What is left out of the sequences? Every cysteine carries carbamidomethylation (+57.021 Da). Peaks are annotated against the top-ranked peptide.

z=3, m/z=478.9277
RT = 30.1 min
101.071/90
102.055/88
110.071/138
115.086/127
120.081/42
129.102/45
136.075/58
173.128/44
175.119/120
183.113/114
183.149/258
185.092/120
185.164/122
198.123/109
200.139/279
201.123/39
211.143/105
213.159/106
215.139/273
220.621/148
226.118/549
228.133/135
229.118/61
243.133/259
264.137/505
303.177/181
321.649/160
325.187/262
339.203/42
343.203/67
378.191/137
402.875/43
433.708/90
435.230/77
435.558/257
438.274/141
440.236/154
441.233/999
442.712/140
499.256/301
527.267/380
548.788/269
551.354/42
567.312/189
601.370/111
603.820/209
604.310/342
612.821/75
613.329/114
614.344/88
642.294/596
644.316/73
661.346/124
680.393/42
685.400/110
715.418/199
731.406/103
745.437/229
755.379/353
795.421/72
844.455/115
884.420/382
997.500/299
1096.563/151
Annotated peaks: y1 +R at 175.119 | y2 +Q at 303.177 | y3 +H at 440.236 | y3^2+ at 220.621 | y4 +S at 527.267 | y4^2+ at 264.137 | y5 +D at 642.294 | y5^2+ at 321.649 | y6 +I at 755.379 | y6^2+ at 378.191 | y7 +E at 884.420 | y7^2+ at 442.712 | y8 +L at 997.500 | y8^2+ at 499.256 | y9 +V at 1096.563 | y9^2+ at 548.788 | y10^2+ +Q at 612.821 | y11^2+ +P at 661.346 | y11^3+ at 441.233 | b2 +LP at 211.143 | b3 +Q at 339.203 | b4 +V at 438.274 | b5 +L at 551.354 | b6 +E at 680.393 | y7-18^2+ at 433.708 | y10-18^2+ at 603.820 | y10-17^2+ at 604.310 | a2 at 183.149 | int. VL-28 at 185.164 | int. PQ-28 at 198.123 | int. QV-28 at 200.139 | int. ID-28 at 201.123 | int. VL at 213.159 | int. LE-28 at 215.139 | int. PQ at 226.118 | int. QV at 228.133 | int. ID at 229.118 | int. LE at 243.133 | int. PQV at 325.187 | int. PQVLE at 567.312 | imm Q at 101.071 | imm E at 102.055 | imm H at 110.071
Likeliest peptide: LPQVLEIDSHQR
Probability: 99%
PTMs: none; Elemental formula: C62H103N19O20; Calculated mass: 1433.7627 Da; Explained intensity: 81%; Bonds covered: 11 of 11; Protein match: Dolichyl-diphosphooligosaccharide--protein glycosyltransferase subunit 2 (NEZAVI_LOCUS12781, A0A9P0HLS2); Organism: Nezara viridula; Observed mass: 1433.761 Da; Order not shown by the fragments: none

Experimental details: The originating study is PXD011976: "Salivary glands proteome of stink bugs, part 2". Organism of origin: Nezara viridula. Sample conditions: material: salivary glands; sex and stage: mature female; extract: soluble protein extract, trypsin digest. Protease used: trypsin. Recorded on Q Exactive Plus.